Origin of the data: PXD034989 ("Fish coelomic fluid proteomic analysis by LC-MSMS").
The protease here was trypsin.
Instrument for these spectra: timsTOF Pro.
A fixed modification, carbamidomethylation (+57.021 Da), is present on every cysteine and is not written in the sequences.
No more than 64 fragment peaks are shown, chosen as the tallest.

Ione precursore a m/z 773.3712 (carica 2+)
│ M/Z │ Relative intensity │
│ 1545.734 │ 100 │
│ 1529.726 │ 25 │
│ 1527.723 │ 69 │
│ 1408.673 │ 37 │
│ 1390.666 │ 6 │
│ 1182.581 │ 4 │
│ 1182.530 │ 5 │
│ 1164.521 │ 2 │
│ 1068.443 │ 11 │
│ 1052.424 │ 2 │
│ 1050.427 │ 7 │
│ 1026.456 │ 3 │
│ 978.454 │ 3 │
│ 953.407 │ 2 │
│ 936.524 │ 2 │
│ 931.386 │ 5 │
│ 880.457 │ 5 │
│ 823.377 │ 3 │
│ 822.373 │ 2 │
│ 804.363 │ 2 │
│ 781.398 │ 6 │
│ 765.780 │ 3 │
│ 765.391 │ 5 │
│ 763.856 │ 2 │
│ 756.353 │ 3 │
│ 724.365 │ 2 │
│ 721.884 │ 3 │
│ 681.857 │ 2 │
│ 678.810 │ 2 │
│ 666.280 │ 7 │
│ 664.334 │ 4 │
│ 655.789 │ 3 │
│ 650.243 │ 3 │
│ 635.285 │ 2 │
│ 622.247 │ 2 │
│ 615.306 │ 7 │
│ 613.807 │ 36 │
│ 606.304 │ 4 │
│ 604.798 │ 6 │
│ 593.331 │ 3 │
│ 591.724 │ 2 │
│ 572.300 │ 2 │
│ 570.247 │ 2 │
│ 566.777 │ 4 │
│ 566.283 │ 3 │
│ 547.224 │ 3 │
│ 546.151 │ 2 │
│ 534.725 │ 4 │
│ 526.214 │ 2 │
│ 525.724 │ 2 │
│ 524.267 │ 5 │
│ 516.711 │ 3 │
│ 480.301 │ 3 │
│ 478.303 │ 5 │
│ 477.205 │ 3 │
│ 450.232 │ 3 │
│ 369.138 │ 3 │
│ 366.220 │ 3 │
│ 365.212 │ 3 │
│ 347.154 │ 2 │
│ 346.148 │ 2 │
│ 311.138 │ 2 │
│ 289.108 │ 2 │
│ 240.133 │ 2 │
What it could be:
1. HPESNTVGMDIFAK 0.99
Elemental formula: C67H104N18O22S
Cleavages seen: 8 of 13
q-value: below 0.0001
Order not fixed by the main ion series: P2-E3, S4-T6, F12-K14
Fragment ions:
346.148 → b3-H2O
365.212 → y3
477.205 → b9++
478.303 → y4
525.724 → b10-H2O++
526.214 → b10-NH3++
534.725 → b10++
547.224 → b5-H2O
593.331 → y5
655.789 → b12-H2O++
666.280 → b6
724.365 → y6
781.398 → y7
804.363 → b8-H2O
822.373 → b8
880.457 → y8
953.407 → b9
1050.427 → b10-H2O
1068.443 → b10
1164.521 → b11-NH3
1182.581 → y11
1390.666 → y13-H2O
1408.673 → y13
1545.734 → precursor